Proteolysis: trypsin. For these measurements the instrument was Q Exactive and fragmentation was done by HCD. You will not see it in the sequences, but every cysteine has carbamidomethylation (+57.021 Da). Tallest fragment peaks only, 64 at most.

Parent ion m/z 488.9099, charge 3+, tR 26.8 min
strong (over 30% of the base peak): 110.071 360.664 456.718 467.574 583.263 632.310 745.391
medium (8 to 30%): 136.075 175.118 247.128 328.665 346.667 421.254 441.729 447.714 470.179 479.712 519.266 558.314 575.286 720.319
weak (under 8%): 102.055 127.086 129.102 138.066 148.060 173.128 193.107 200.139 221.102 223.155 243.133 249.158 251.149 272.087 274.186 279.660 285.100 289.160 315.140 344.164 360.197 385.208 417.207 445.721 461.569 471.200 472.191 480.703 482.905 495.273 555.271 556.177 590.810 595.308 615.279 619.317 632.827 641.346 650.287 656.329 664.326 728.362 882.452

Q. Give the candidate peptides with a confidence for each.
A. HM(ox)NALHLGSQANR
ID confidence: confident, 98%

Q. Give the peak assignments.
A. imm. H (110.071) | y1 (175.118) | b2-CH4SO (221.102) | internal LH-CO (223.155) | internal LH (251.149) | b2 (285.100) | y2 (289.160) | y3 (360.197) | b6²⁺ (360.664) | b7²⁺ (417.207) | internal LHLG (421.254) | y8²⁺ (441.729) | b8²⁺ (445.721) | precursor-CH4SO³⁺ (467.574) | b4 (470.179) | precursor-H2O³⁺ (482.905) | b5-CH4SO (519.266) | a5 (555.271) | y5 (575.286) | b5 (583.263) | y11²⁺ (590.810) | y6-NH3 (615.279) | y6 (632.310) | y12²⁺ (664.326) | b6 (720.319) | y7-NH3 (728.362) | y7 (745.391) | y8 (882.452)

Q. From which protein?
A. Glucose-6-phosphate 1-dehydrogenase (G6PD, P11413), residues 124 to 136.